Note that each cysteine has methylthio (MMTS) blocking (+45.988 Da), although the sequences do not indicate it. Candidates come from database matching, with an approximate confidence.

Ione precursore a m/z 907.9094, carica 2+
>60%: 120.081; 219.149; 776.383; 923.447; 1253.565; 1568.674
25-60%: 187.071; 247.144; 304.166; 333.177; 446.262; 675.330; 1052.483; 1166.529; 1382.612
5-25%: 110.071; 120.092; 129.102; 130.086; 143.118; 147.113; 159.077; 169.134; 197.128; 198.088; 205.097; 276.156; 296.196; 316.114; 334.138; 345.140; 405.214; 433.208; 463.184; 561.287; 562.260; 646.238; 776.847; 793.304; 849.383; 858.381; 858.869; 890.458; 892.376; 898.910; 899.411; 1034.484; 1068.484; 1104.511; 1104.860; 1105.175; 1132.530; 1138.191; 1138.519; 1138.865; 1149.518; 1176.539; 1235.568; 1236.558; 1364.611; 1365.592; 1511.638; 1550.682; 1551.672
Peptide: VFGEESNEFTNDLGEK (99%)
Calculated monoisotopic mass: 1813.8006 Da
Precursor mass error: +2.0 ppm
Bond coverage: 15 of 15
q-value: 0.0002
Protein match: inositol-1,4-bisphosphate 1-phosphatase (Inpp1, A0ABK0LV86)
Residues: 123-138
Order not shown by the fragments: none
Interpreted peaks: imm(F) = 120.081 | y1-18 = 129.102 | y1-17 = 130.086 | y1 = 147.113 | GE-28 internal = 159.077 | GE internal = 187.071 | FG internal = 205.097 | a2 = 219.149 | b2 = 247.144 | y2 = 276.156 | b3 = 304.166 | GEE internal = 316.114 | y3 = 333.177 | FGE internal = 334.138 | a4 = 405.214 | b4 = 433.208 | y4 = 446.262 | FGEE internal = 463.184 | y5 = 561.287 | y6 = 675.330 | y7 = 776.383 | y15(2+) = 858.381 | b8 = 892.376 | precursor-18(2+) = 898.910 | precursor-18(2+) 13C = 899.411 | y8 = 923.447 | y9-18 = 1034.484 | y9 = 1052.483 | y10-17 = 1149.518 | y10 = 1166.529 | y11-18 = 1235.568 | y11 = 1253.565 | y12-18 = 1364.611 | y12-17 = 1365.592 | y12 = 1382.612 | y13 = 1511.638 | y14 = 1568.674

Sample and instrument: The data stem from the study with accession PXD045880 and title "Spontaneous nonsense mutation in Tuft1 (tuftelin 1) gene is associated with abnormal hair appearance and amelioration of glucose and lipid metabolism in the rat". Sample source (organism): Rattus norvegicus. Conditions of this sample: strain: BXH6 recombinant inbred; material: liver; genotype: Tuft1 nonsense mutant. Protease used: trypsin. Recorded with HCD fragmentation (instrument: Orbitrap Exploris 480).